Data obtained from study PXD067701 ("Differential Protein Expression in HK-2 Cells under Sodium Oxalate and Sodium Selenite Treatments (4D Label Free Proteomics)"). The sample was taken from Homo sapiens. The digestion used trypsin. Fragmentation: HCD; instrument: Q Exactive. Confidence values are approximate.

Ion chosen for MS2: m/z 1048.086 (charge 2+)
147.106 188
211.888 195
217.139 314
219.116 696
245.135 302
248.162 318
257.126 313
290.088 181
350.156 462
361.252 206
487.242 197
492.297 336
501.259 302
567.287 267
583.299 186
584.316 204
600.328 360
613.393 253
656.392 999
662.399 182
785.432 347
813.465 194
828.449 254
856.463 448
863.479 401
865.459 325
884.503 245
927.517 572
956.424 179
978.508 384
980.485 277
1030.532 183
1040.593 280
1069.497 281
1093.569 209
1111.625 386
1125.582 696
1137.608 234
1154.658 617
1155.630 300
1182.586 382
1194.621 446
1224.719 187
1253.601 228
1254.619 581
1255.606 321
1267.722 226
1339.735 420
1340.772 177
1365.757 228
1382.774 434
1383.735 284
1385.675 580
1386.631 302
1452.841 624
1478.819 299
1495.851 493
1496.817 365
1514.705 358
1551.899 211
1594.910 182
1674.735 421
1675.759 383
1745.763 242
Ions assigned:
656.392: y5
785.432: y6 +E
856.463: y7 +A
927.517: y8 +A
1040.593: y9 +L
1154.658: y10 +N
1267.722: y11 +I
1382.774: y12 +D
1495.851: y13 +L
1594.910: y14 +V
245.135: b2 +MI
501.259: b5 +AGQ
600.328: b6 +V
828.449: b8 +LD
1137.608: y10-17
1478.819: y13-17
583.299: b6-17
217.139: a2
257.126: AGQ internal
Possible sequences: {"MIAGQVLDINLAAEPK(carb)VNR": 0.90}
Monoisotopic mass: 2094.1256 Da
Bond coverage: 11 of 18
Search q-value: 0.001
Protein: Heterogeneous nuclear ribonucleoproteins C1/C2 (HNRNPC, P07910)
Organism: Homo sapiens
Precursor neutral mass: 2094.157 Da